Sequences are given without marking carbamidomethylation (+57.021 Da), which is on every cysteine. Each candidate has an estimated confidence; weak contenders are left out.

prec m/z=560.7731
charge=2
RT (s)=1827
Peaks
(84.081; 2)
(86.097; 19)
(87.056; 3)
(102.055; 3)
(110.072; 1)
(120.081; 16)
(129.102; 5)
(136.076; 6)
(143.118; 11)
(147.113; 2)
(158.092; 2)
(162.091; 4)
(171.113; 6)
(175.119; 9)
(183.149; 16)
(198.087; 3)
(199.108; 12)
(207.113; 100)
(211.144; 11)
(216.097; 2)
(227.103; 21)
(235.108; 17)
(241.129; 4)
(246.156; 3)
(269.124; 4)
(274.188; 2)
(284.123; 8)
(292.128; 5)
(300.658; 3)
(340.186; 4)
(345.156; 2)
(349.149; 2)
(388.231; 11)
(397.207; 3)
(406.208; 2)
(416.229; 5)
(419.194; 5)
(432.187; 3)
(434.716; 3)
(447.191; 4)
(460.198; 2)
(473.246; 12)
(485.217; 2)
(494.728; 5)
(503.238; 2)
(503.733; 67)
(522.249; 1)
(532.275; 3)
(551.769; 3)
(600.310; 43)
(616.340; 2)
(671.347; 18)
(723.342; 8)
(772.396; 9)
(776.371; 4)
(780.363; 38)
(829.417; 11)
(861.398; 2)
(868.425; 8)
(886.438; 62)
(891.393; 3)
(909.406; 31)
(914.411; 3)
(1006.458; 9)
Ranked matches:
* SFGGTAPDNVR, 99%
Elemental formula: C47H73N15O17; Theoretical neutral mass: 1119.5309 Da; Intensity explained: 50%; Cleavages seen: 8 of 10; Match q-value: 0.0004; Source protein: Argininosuccinate lyase (argH, A0ABX6EK48); Protein positions: 438-448; Neutral mass: 1119.532 Da; Residues whose order the peaks leave open: S1-F2, P7-D8
What each peak is:
mz,ion
175.12,y(1)
274.19,y(2)
388.23,y(3)
600.31,y(5)
300.66,y(5)^2
671.35,y(6)
772.40,y(7)
829.42,y(8)
886.44,y(9)
235.11,b(2)
292.13,b(3)
349.15,b(4)
158.09,y(1)-17
406.21,y(8)-18^2
868.43,y(9)-18
434.72,y(9)-18^2
432.19,b(5)-18
207.11,a(2)
551.77,precursor-18^2
198.09,int(GGT-18)
216.10,int(GGT)
284.12,int(APD)
87.06,imm. N
120.08,imm. F

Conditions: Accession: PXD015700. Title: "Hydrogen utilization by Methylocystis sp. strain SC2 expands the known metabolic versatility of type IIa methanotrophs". Sample from Methylocystis hydrogenophila. Experimental condition: strain: SC2; material: cells. The proteins underwent trypsin digestion. The instrument used was Q Exactive.